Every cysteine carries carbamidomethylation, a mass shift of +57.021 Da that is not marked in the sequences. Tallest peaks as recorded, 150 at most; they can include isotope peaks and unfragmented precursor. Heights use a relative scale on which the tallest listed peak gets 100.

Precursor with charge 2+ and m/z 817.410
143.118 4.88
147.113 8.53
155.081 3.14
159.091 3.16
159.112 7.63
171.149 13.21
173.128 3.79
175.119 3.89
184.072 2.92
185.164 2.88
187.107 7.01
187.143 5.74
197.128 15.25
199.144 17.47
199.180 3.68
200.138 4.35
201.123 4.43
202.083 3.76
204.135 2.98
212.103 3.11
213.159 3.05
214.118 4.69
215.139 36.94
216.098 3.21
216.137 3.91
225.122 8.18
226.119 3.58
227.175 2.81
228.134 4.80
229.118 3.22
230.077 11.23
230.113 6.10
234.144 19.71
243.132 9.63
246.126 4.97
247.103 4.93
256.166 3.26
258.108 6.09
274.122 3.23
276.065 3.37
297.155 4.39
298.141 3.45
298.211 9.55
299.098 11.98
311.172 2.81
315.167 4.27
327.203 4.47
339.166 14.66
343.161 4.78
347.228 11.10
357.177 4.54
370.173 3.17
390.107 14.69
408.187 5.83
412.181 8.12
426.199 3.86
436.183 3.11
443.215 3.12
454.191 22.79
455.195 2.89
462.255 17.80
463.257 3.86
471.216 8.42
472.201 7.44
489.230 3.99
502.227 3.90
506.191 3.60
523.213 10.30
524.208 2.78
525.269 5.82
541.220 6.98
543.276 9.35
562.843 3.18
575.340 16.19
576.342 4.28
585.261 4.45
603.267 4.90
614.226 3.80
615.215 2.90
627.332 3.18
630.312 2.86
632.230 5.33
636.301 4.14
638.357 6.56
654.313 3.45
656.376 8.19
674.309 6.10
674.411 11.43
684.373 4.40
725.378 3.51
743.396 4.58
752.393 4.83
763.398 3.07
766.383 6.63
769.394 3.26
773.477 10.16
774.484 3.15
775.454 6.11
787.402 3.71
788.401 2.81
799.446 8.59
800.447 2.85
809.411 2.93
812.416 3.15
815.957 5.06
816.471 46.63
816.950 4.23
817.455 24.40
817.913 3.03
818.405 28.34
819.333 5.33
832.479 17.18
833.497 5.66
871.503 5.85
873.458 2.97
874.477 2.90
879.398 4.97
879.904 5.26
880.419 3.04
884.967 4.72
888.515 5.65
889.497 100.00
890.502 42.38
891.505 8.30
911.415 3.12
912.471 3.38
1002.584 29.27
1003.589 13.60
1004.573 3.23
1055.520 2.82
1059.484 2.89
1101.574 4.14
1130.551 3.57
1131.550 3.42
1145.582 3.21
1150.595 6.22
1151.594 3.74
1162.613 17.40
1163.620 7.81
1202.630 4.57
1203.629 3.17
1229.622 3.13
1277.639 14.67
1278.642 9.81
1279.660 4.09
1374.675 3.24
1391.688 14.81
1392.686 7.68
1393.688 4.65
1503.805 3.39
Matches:
  EINDCIGGTVLN(+0.98)ISK: confident, 99%
Mods: deamidation on N12 | Chemical formula: C68H116N18O26S | From protein: Ribosomal L1 domain-containing protein 1 (RSL1D1, O76021) | Protein positions: 193-207 | Residues the ladder does not order: E1-I2
Marked peaks: y_1 = 147.113, int(TV-CO) = 173.128, int(VL-CO) = 185.164, int(IN-CO) = 200.138, int(TV) = 201.123, int(ND-CO) = 202.083, int(VL) = 213.159, a_2 = 215.139, int(GGT) = 216.098, y_2-H2O = 216.137, b_2-H2O = 225.122, int(IN) = 228.134, int(LN(+0.98)) = 229.118, int(ND) = 230.077, y_2 = 234.144, b_2 = 243.132, int(CI-CO) = 246.126, int(CI) = 274.122, int(DC) = 276.065, int(GGTV) = 315.167, b_3-H2O = 339.166, int(IND) = 343.161, y_3 = 347.228, b_3 = 357.177, int(NDC) = 390.107, b_4-H2O = 454.191, b_4-H2O isotope = 455.195, y_4 = 462.255, y_4 isotope = 463.257, b_4 = 472.201, y_5 = 575.340, y_5 isotope = 576.342, b_5-H2O = 614.226, b_5-NH3 = 615.215, y_12-H2O++ = 630.312, b_5 = 632.230, y_6 = 674.411, y_7 = 775.454, y_8 = 832.479, y_9 = 889.497, y_9 isotope = 890.502, y_9 2nd isotope = 891.505, y_10 = 1002.584, y_10 isotope = 1003.589, b_10 = 1059.484, y_11-NH3 = 1145.582, y_11 = 1162.613, y_11 isotope = 1163.620, y_12 = 1277.639, y_12 isotope = 1278.642, y_13 = 1391.688, y_13 isotope = 1392.686, y_13 2nd isotope = 1393.688

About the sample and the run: Species: Homo sapiens. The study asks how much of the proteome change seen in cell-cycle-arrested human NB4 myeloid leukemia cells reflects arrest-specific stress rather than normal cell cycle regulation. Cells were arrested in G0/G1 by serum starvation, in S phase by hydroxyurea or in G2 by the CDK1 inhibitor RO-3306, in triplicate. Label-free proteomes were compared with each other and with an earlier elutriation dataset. Digest: trypsin. Dissociation method: HCD.